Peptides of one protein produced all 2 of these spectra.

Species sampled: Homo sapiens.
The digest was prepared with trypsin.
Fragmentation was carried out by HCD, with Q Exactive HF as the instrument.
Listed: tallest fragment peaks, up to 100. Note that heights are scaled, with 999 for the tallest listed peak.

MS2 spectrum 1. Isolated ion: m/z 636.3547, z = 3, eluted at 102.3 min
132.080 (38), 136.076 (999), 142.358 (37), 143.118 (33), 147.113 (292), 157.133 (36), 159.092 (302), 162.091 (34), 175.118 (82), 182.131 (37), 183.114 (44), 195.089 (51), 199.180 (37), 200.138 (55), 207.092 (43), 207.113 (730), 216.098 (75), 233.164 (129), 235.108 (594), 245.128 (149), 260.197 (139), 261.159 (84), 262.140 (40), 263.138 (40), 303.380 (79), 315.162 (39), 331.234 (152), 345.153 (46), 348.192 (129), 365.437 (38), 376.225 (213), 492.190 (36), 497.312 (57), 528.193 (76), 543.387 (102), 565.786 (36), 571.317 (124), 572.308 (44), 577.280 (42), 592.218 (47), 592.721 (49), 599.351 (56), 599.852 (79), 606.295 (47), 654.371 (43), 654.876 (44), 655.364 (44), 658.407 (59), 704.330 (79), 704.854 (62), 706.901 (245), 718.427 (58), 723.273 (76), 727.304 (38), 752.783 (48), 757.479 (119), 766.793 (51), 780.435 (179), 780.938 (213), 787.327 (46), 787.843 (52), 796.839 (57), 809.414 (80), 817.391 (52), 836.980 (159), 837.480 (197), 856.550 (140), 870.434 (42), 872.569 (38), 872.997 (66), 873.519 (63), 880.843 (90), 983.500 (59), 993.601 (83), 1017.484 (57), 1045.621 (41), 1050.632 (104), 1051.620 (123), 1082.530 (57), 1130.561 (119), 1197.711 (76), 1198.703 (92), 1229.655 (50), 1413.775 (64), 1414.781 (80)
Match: YALFSQFGHVVDIVALK [0.99]
Peak annotations:
* 136.08 = imm(Y)
* 147.11 = y(1)+
* 195.09 = GH internal
* 207.11 = a(2)+
* 216.10 = SQ internal
* 233.16 = LF-CO internal
* 235.11 = b(2)+
* 260.20 = y(2)+
* 261.16 = LF internal
* 331.23 = y(3)+
* 348.19 = b(3)+
* 497.31 = y(9)++
* 543.39 = y(5)+
* 599.35 = y(11)++
* 599.85 = y(11)++ 13C
* 654.37 = y(12)-H2O++
* 654.88 = y(12)-NH3++
* 658.41 = y(6)+
* 706.90 = y(13)++
* 757.48 = y(7)+
* 780.44 = y(14)++
* 780.94 = y(14)++ 13C
* 836.98 = y(15)++
* 837.48 = y(15)++ 13C
* 856.55 = y(8)+
* 993.60 = y(9)+
* 1050.63 = y(10)+
* 1197.71 = y(11)+

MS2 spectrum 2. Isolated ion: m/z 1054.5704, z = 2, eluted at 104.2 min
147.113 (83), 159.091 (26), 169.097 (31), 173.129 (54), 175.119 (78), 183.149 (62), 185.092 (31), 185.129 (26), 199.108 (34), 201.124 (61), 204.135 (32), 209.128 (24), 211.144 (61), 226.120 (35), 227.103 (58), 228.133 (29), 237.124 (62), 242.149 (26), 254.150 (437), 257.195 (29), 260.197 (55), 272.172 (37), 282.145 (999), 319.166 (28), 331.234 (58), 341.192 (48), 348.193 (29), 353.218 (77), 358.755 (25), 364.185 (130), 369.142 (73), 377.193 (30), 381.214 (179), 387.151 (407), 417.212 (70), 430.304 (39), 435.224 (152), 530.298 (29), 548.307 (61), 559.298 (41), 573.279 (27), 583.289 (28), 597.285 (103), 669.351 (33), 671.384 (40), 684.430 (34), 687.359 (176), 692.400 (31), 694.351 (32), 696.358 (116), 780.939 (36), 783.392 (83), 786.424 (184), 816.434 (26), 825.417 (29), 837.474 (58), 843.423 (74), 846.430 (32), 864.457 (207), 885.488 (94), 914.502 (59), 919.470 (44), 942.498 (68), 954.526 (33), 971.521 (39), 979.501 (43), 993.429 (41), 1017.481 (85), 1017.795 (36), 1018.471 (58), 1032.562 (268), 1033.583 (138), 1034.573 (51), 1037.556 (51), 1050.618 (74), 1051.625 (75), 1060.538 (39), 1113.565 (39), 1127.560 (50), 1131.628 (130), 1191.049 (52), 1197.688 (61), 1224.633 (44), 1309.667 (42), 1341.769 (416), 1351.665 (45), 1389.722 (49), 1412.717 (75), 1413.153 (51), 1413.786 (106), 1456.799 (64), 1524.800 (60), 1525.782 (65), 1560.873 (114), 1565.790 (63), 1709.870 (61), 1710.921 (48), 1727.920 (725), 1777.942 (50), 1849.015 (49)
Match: SLYALFSQ(deam)FGHVVDIVALK [0.95]
Peak annotations:
* 147.11 = y(1)+
* 173.13 = a(2)+
* 201.12 = b(2)+
* 260.20 = y(2)+
* 331.23 = y(3)+
* 348.19 = LYA internal
* 364.19 = b(3)+
* 417.21 = b(4)-H2O+
* 430.30 = y(4)+
* 435.22 = b(4)+
* 530.30 = b(5)-H2O+
* 548.31 = b(5)+
* 780.94 = y(14)++
* 783.39 = b(14)++
* 837.47 = y(15)++
* 864.46 = y(16)-NH3++
* 954.53 = y(17)++
* 1050.62 = y(10)+
* 1051.63 = y(10)+ 13C
* 1197.69 = y(11)+
* 1351.67 = b(12)+
* 1413.79 = y(13)+
* 1560.87 = y(14)+
* 1565.79 = b(14)+
* 1727.92 = y(16)-NH3+
* 1777.94 = b(16)+

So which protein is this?
U2 small nuclear ribonucleoprotein B'' (SNRPB2, P08579).

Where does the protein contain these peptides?
SLYALFSQFGHVVDIVALK (26-44), YALFSQFGHVVDIVALK (28-44).

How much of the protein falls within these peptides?
8% coverage, from 19 of 225 residues.